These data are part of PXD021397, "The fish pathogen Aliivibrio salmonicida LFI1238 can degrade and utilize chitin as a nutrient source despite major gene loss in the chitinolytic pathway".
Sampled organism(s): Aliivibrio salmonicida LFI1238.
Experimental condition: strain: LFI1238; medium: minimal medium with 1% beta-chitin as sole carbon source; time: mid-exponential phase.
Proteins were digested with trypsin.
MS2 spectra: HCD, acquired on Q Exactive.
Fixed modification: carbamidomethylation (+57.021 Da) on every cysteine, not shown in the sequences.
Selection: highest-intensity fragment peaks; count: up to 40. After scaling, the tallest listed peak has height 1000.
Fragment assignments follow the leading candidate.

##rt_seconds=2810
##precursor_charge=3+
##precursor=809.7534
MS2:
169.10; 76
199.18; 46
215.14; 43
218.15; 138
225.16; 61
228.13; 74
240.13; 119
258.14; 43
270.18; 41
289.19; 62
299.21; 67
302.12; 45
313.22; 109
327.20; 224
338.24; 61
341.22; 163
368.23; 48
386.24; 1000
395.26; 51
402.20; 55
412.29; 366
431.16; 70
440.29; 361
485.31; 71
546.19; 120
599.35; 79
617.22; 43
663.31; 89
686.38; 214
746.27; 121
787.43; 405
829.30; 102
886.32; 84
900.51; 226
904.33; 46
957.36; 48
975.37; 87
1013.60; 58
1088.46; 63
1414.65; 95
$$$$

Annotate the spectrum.
218.15 -> y2, 289.19 -> y3, 386.24 -> y4, 485.31 -> y5, 599.35 -> y6, 686.38 -> y7, 787.43 -> y8, 900.51 -> y9, 1013.60 -> y10, 270.18 -> b3, 327.20 -> b4, 440.29 -> b5, 1414.65 -> b15, 368.23 -> y4-H2O, 299.21 -> a4, 412.29 -> a5, 169.10 -> internal PA, 215.14 -> internal LT, 228.13 -> internal GLG, 240.13 -> internal PAA, 302.12 -> internal PGM(ox), 341.22 -> internal GLGI, 402.20 -> internal TSNV, 431.16 -> internal PGM(ox)E, 546.19 -> internal PGM(ox)ED, 617.22 -> internal PGM(ox)EDA

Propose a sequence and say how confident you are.
VGLGIPGM(ox)EDAETGALLTSNVPAAK (confidence 99%)

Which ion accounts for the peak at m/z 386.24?
The annotation at m/z 386.24 is y4, which stands for the last 4 residues (PAAK), charge 1+.